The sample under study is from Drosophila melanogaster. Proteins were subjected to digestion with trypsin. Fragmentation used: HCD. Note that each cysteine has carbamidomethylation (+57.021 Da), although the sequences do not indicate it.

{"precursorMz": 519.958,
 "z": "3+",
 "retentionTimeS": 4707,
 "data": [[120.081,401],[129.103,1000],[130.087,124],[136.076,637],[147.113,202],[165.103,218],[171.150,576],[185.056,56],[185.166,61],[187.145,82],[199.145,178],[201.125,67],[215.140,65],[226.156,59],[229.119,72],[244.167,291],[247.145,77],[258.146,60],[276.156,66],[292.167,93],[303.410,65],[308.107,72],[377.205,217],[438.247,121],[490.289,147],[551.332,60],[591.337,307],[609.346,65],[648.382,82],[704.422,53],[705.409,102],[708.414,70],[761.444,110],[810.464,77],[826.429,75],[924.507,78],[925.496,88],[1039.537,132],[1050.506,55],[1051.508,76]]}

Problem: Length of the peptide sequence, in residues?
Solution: 13 amino acid residues.

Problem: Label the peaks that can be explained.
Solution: 129.103 [y1-18] | 136.076 [immonium Y] | 591.337 [y5] | 377.205 [y3] | 147.113 [y1] | 490.289 [y4] | 1039.537 [y9] | 130.087 [y1-17] | 761.444 [y7] | 292.167 [b2] | 924.507 [y8] | 276.156 [y2] | 258.146 [y2-18] | 704.422 [y6]

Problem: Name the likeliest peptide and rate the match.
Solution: YKVKDYGLTLTEK (0.99)
Looks chimeric with: VVFCDGGDGPLGHPK, charge 3, m/z 518.92; its peaks: 199.145 [b2] | 244.167 [y2] | 438.247 [y4] | 551.332 [y5] | 648.382 [y6] | 705.409 [y7]